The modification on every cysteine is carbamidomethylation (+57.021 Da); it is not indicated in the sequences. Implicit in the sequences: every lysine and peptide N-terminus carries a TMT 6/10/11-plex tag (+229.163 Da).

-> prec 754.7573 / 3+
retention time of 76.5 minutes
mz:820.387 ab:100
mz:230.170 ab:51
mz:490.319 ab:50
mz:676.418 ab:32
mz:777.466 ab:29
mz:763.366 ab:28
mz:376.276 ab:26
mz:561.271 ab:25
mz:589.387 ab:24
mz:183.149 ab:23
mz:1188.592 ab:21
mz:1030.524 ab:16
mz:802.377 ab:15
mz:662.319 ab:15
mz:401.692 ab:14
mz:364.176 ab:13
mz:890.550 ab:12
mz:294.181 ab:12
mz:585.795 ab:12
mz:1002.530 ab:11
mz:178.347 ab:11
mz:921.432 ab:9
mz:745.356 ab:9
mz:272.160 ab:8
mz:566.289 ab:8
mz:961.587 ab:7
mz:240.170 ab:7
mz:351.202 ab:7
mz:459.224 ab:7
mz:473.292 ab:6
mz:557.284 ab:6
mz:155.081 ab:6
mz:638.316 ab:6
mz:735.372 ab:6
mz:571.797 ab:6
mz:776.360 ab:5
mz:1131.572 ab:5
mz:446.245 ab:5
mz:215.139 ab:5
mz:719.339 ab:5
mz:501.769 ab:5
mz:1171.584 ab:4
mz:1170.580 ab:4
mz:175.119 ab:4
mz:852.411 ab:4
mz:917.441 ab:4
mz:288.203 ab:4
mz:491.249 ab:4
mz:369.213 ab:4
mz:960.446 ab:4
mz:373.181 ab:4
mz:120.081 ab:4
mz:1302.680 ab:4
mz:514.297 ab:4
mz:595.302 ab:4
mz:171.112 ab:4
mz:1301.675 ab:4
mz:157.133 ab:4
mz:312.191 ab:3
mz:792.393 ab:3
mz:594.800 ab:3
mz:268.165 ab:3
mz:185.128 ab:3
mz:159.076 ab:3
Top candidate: SEDTTGPITGLALTSVNK
Certainty: very strong
Molecular formula: C92[13C]8H170N22[15N]2O34 | Calculated mass: 2261.2520 Da | Measured neutral mass: 2261.250 Da
Explained peaks:
mz:820.387 ab:100 = b6+
mz:230.170 ab:51 = tag ion
mz:490.319 ab:50 = y2+
mz:676.418 ab:32 = y4+
mz:777.466 ab:29 = y5+
mz:763.366 ab:28 = b5+
mz:376.276 ab:26 = y1+
mz:561.271 ab:25 = b3+
mz:589.387 ab:24 = y3+
mz:183.149 ab:23 = ?
mz:1188.592 ab:21 = b10+
mz:1030.524 ab:16 = b8+
mz:802.377 ab:15 = b6-H2O+
mz:662.319 ab:15 = b4+
mz:401.692 ab:14 = ?
mz:364.176 ab:13 = ?
mz:890.550 ab:12 = y6+
mz:294.181 ab:12 = int. PIT-H2O
mz:585.795 ab:12 = ?
mz:1002.530 ab:11 = a8+
mz:178.347 ab:11 = ?
mz:921.432 ab:9 = ?
mz:745.356 ab:9 = b5-H2O+
mz:272.160 ab:8 = int. ITG
mz:566.289 ab:8 = ?
mz:961.587 ab:7 = y7+
mz:240.170 ab:7 = ?
mz:351.202 ab:7 = ?
mz:459.224 ab:7 = ?
mz:473.292 ab:6 = y2-NH3+
mz:557.284 ab:6 = ?
mz:155.081 ab:6 = int. GP
mz:638.316 ab:6 = ?
mz:735.372 ab:6 = a5+
mz:571.797 ab:6 = ?
mz:776.360 ab:5 = ?
mz:1131.572 ab:5 = b9+
mz:446.245 ab:5 = b2+
mz:215.139 ab:5 = int. IT
mz:719.339 ab:5 = ?
mz:501.769 ab:5 = ?
mz:1171.584 ab:4 = b10-H2O+ iso1
mz:1170.580 ab:4 = b10-H2O+
mz:175.119 ab:4 = ?
mz:852.411 ab:4 = ?
mz:917.441 ab:4 = b7+
mz:288.203 ab:4 = ?
mz:491.249 ab:4 = ?
mz:369.213 ab:4 = int. TGPI
mz:960.446 ab:4 = ?
mz:373.181 ab:4 = ?
mz:120.081 ab:4 = ?
mz:1302.680 ab:4 = b11+ iso1
mz:514.297 ab:4 = ?
mz:595.302 ab:4 = ?
mz:171.112 ab:4 = int. GL
mz:1301.675 ab:4 = b11+
mz:157.133 ab:4 = int. LA-CO
mz:312.191 ab:3 = int. PIT
mz:792.393 ab:3 = a6+
mz:594.800 ab:3 = ?
mz:268.165 ab:3 = int. GPI
mz:185.128 ab:3 = int. LA
mz:159.076 ab:3 = int. TG

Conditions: Species listed for the study: Homo sapiens and Mus musculus. Cryo-pulverized tumors lysed in 8M urea, LysC/trypsin digested, TMT11 labelled, high-pH RP fractionated (96 to 25 fractions); Fe-NTA phosphopeptide enrichment; Easy-nLC 1200 with Orbitrap Fusion Lumos, HCD. Experimental condition: material: patient-derived xenograft tumor; clinical group: ER-positive breast cancer; fraction: 04. Cleaved with trypsin. Fragmented using HCD.